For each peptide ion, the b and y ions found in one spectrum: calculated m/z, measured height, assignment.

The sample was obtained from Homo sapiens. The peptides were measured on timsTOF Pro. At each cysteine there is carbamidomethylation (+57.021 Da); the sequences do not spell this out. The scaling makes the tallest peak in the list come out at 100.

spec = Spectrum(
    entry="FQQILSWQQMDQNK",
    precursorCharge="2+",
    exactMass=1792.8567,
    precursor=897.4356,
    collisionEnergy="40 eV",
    ms2=[(404.193,96,"b3"),(504.241,75,"y4"),(517.277,92,"b4"),(630.361,53,"b5"),(635.282,61,"y5"),(717.393,61,"b6"),(763.340,54,"y6"),(891.399,62,"y7"),(1077.478,38,"y8"),(1159.589,88,"b9"),(1164.510,65,"y9"),(1277.594,100,"y10"),(1518.737,54,"y12")]
)

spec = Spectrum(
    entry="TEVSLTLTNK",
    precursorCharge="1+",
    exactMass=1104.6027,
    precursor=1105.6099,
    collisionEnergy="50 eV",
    ms2=[(231.098,91,"b2"),(362.203,100,"y3"),(475.287,25,"y4"),(576.335,73,"y5"),(631.330,70,"b6"),(744.414,44,"b7"),(845.461,6,"b8"),(875.520,37,"y8"),(959.504,14,"b9")]
)

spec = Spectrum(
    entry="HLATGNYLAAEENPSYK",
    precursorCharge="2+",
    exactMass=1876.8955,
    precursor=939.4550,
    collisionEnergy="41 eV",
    ms2=[(322.187,62,"b3"),(423.235,53,"b4"),(494.261,100,"y4"),(594.299,48,"b6"),(608.304,53,"y5"),(757.363,47,"b7"),(866.389,41,"y7"),(941.484,14,"b9"),(1008.463,65,"y9"),(1012.521,26,"b10"),(1270.606,48,"b12"),(1627.760,14,"y15")]
)

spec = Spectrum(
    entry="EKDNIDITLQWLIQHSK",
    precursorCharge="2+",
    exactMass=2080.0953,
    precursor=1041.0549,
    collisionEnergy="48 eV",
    ms2=[(371.204,67,"y3"),(373.172,67,"b3"),(499.262,70,"y4"),(600.299,61,"b5"),(612.346,100,"y5"),(715.326,30,"b6"),(725.430,59,"y6"),(828.410,50,"b7"),(911.510,38,"y7"),(929.457,76,"b8"),(1039.568,51,"y8"),(1042.542,96,"b9"),(1152.652,34,"y9"),(1170.600,64,"b10"),(1253.700,29,"y10"),(1356.679,63,"b11"),(1469.763,53,"b12"),(1481.811,47,"y12")]
)

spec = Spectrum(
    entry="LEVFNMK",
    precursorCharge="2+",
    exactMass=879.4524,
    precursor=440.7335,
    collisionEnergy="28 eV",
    ms2=[(278.153,71,"y2"),(392.196,37,"y3"),(539.265,100,"y4"),(638.333,24,"y5"),(767.376,50,"y6")]
)